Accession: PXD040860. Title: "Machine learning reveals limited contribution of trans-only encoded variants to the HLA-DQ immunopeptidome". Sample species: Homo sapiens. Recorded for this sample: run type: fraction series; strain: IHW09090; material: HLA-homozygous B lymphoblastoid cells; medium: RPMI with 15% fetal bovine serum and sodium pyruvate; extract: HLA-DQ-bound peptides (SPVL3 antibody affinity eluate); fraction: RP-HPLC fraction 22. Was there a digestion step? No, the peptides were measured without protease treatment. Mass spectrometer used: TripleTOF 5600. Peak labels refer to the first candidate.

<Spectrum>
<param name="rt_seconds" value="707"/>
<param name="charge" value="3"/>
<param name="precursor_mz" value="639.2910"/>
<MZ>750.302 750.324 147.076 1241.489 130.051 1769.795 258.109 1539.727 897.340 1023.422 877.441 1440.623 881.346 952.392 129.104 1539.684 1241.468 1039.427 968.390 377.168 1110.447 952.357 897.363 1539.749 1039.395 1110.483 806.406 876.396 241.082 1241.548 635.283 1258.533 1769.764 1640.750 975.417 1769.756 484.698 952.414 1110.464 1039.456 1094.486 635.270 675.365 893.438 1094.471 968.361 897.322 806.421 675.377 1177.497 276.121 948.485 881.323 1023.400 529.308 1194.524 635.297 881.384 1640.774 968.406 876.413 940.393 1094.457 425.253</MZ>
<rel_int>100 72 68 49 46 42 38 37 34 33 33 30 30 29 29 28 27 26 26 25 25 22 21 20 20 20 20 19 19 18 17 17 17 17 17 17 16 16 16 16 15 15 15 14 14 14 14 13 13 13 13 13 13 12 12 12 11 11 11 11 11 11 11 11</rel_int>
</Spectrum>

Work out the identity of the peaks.
y1-17 at 130.051 | y1 at 147.076 | y2-18 at 258.109 | y2 at 276.121 | y3 at 377.168 | b8^2+ at 484.698 | b5 at 635.283 | y6 at 675.365 | b6 at 750.302 | y7 at 806.406 | b16-18^2+ at 876.396 | y8 at 877.441 | b7 at 897.340 | y9 at 948.485 | b8 at 968.390 | b9-64 at 975.417 | b9 at 1039.427 | b10 at 1110.447 | b11-64 at 1177.497 | b11 at 1241.489 | b13 at 1440.623 | b14 at 1539.684 | b15 at 1640.750 | b16 at 1769.795

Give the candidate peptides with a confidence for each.
  AERYDDM(ox)AAAMKAVTEQ 85%
  AERYDDMAAAM(ox)KAVTEQ 10%
The fragments leave the site open.

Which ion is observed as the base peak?
The peak at m/z 750.302 is b6: the first 6 residues (AERYDD), charge 1+.

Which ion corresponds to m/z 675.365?
It is y6 at m/z 675.365: the last 6 residues (KAVTEQ), charge 1+.

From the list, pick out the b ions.
b5, b6, b7, b8, b9, b10, b11, b13, b14, b15 and b16.

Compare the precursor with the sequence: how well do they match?
Referenced to the computed m/z of 639.2890, the error is +3.1 ppm.